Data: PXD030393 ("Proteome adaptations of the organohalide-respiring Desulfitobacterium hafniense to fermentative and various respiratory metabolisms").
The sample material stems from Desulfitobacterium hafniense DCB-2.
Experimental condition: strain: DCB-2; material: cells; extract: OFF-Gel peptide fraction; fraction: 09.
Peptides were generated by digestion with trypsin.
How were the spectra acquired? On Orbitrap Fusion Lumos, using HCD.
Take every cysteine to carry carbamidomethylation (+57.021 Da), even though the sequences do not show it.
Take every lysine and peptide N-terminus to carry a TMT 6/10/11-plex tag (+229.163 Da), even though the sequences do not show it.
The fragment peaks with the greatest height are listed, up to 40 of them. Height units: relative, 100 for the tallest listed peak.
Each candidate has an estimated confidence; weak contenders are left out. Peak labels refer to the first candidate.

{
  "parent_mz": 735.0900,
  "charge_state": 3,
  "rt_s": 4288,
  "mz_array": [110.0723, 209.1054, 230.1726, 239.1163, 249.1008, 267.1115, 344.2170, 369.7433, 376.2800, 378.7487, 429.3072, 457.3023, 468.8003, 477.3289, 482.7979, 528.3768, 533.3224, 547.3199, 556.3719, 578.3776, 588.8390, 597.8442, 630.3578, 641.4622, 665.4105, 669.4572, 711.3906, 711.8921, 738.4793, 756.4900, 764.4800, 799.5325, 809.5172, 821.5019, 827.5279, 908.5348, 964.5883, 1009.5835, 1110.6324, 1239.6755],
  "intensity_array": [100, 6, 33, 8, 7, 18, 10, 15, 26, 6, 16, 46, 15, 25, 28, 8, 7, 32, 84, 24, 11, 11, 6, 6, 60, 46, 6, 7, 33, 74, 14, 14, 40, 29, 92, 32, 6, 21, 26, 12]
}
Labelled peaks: 376.2800: y1; 477.3289: y2; 578.3776: y3; 665.4105: y4; 764.4800: y5; 821.5019: y6; 908.5348: y7; 1009.5835: y8; 1110.6324: y9; 1239.6755: y10; 344.2170: b2; 457.3023: b3; 556.3719: b4; 669.4572: b5; 756.4900: b6; 827.5279: b7; 964.5883: b8; 482.7979: b8^2; 547.3199: b9^2; 597.8442: b10^2; 738.4793: b6-H2O; 809.5172: b7-H2O; 588.8390: b10-H2O^2; 711.3906: b13-H2O^2; 429.3072: a3; 528.3768: a4; 641.4622: a5; 799.5325: a7; 209.1054: internal AH; 239.1163: internal HE-CO; 249.1008: internal HE-H2O; 267.1115: internal HE; 110.0723: imm. H; 230.1726: intact tag; 711.8921: b13-H2O^2 isotope
Call: GGIVISAHETTSGVSTTK (high)
Modified residues: only the fixed ones
Molecular formula: C89[13C]8H165N23[15N]2O32
Calculated monoisotopic mass: 2202.2262 Da
Precursor mass error: +10.0 ppm
Share of listed intensity explained: 95%
Cleavages seen: 16 of 17
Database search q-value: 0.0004
Order not fixed by the main ion series: G1-G2